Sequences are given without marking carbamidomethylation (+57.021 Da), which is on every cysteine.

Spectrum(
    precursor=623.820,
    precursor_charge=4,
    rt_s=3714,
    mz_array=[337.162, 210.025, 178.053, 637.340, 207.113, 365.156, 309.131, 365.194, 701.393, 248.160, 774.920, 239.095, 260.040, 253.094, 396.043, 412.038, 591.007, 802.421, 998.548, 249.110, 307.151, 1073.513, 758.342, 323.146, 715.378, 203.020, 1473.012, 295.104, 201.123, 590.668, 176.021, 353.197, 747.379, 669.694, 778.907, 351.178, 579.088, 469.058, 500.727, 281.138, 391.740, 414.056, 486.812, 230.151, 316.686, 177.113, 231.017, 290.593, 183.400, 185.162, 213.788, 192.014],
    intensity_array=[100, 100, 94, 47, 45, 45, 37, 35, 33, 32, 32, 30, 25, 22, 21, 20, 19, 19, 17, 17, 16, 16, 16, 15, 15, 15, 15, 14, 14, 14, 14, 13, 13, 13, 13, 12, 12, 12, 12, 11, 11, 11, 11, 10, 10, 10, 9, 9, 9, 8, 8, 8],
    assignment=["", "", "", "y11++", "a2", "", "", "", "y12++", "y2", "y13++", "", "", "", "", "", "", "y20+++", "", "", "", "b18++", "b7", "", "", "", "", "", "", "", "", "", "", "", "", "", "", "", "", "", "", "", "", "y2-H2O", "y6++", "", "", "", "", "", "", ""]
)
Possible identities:
  SFDHTLGWFKELNREIDGVTK (prob. 90%)
PTMs: none
Elemental formula: C113H170N30O34
Share of listed intensity explained: 22%
Measured neutral mass: 2491.251 Da
Residues whose order the peaks leave open: F2-G7, E11-E15, I16-G18, T20-K21

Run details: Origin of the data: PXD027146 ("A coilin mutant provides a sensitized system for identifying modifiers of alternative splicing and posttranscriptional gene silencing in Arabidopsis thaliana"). The sample was taken from Arabidopsis thaliana. 2-week-old seedlings ground in liquid nitrogen, extracted in SPII+ buffer, anti-FLAG M2 or RFP-trap magnetic bead IP; digested peptides run on an Ultimate 3000 nanoLC with a 90 min gradient on a Q Exactive; Proteome Discoverer search against Araport11. Recorded for this sample: strain: Col-0; material: seedlings; time: 2 weeks old. Enzymatic digestion was performed using trypsin. The fragmentation method was HCD, and the measurements were made on Q Exactive.